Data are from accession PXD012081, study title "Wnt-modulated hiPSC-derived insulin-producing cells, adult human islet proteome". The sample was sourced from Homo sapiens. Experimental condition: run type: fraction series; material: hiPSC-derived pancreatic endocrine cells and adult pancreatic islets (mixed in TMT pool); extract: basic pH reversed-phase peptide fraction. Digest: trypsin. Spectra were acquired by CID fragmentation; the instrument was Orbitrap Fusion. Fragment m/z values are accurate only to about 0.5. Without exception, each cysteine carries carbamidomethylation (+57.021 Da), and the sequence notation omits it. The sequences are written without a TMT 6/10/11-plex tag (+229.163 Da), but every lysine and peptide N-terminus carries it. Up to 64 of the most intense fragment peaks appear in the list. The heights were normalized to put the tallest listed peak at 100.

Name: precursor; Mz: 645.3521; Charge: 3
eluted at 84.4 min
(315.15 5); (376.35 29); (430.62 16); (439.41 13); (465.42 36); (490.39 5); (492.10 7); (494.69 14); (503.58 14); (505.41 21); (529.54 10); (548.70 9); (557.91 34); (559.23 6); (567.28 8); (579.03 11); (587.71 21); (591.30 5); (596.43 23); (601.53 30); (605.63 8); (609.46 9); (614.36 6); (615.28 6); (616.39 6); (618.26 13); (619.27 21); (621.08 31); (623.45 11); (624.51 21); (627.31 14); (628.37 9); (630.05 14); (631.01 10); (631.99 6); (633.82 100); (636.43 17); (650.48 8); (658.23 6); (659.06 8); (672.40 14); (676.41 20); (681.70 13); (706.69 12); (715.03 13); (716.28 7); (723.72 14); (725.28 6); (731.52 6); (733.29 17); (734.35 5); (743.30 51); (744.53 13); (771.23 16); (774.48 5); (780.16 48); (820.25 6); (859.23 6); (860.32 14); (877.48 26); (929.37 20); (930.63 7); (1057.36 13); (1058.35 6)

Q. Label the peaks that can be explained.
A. 743.30 -> b5; 780.16 -> b13^2+; 465.42 -> b6^2+; 557.91 -> b8^2+; 621.08 -> b10-H2O^2+; 601.53 -> b9^2+; 376.35 -> y1; 877.48 -> y7; 596.43 -> y9^2+; 505.41 -> y2; 619.27 -> y3; 929.37 -> b6; 676.41 -> y4; 733.29 -> y5; 503.58 -> y8^2+; 672.40 -> b4; 630.05 -> b10^2+; 439.41 -> y7^2+; 529.54 -> b7^2+; 559.23 -> b3; 820.25 -> y6; 315.15 -> a1; 734.35 -> y5 iso1

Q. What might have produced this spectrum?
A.
- LSEIAWQGSGGNEK, probability 0.99